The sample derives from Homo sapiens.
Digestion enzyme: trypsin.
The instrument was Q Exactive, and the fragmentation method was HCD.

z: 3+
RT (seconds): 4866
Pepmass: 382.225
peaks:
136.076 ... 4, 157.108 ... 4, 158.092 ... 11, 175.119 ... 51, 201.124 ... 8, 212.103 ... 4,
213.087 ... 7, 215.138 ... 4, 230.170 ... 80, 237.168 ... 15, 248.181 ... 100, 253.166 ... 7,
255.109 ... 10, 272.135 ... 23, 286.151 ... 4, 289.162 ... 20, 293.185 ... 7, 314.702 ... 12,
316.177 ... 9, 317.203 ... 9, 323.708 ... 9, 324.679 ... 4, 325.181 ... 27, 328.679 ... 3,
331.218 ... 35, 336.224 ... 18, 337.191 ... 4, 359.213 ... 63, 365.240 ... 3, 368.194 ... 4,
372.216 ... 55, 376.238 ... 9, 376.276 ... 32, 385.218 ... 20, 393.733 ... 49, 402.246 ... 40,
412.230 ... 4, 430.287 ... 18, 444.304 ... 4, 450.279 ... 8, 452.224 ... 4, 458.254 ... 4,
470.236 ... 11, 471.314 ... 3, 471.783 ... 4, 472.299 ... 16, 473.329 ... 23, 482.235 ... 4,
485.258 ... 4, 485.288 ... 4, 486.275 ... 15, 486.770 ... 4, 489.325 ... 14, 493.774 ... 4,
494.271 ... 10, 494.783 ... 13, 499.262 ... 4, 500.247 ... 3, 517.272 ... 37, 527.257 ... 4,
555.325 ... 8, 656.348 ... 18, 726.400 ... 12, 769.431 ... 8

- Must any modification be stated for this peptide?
  Yes, this peptide has a TMT 6/10/11-plex tag on the N-terminus.

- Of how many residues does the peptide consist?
  Residues: 7.

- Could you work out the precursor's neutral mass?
  1143.653 Da, from (m/z − 1.00728) × 3.

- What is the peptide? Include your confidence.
  [+229.1629]-EIRDINR (prob. 0.95)

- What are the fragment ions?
  157.108 = y1-H2O; 158.092 = y1-NH3; 175.119 = y1; 230.170 = intact tag; 272.135 = y2-NH3; 289.162 = y2; 314.702 = b3++; 328.679 = y5-NH3++; 331.218 = a1; 337.191 = y5++; 359.213 = b1; 372.216 = b4++; 385.218 = y3-NH3; 393.733 = y6++; 402.246 = y3; 444.304 = a2; 472.299 = b2; 499.262 = y4-H2O; 500.247 = y4-NH3; 517.272 = y4; 656.348 = y5-NH3; 726.400 = b4-NH3; 769.431 = y6-NH3